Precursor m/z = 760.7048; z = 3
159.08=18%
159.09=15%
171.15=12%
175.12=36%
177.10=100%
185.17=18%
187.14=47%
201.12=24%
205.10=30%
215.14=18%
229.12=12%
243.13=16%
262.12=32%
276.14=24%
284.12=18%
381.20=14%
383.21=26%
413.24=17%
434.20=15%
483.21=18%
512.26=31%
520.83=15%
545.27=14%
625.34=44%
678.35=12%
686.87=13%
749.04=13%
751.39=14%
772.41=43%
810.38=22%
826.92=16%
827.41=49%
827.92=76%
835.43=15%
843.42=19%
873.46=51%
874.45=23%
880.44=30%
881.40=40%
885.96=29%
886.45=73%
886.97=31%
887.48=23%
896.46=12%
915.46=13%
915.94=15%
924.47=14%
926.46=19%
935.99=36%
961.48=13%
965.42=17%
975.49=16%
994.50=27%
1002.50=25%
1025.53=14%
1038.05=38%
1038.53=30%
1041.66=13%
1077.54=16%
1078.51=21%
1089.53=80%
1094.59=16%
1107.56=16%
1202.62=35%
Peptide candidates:
* TGFQQM[Oxidation]AQGLLSETFLEAHR 0.99
Modified residues: oxidation on M6 | Formula: C99H154N28O32S | Calculated monoisotopic mass: 2279.1005 Da | Precursor error: -3.5 ppm | Intensity explained: 27% | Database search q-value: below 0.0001 | Protein: DNA replication licensing factor MCM7 (Mcm7, A0A8C2MVH8) | Location: 283-302 | Protein's organism: Cricetulus griseus | Observed mass: 2279.093 Da
Peak annotations: 175.12 is y1 +R | 383.21 is y3 +AH | 512.26 is y4 +E | 625.34 is y5 +L | 772.41 is y6 +F | 873.46 is y7 +T | 1002.50 is y8 +E | 1089.53 is y9 +S | 545.27 is y9^2 | 1202.62 is y10 +L | 686.87 is y12^2 +GL | 159.08 is b2 +TG | 434.20 is b4 +FQ | 965.42 is b9 | 678.35 is y12-NH3^2

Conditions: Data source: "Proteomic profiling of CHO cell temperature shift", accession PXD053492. Species: Cricetulus griseus. Conditions of this sample: strain: CHO-K1 (monoclonal antibody producing); material: cells; medium: SFM-II; treatment: temperature shift to 31 °C. The protease used was trypsin. Instrument: Orbitrap Eclipse; fragmentation: HCD.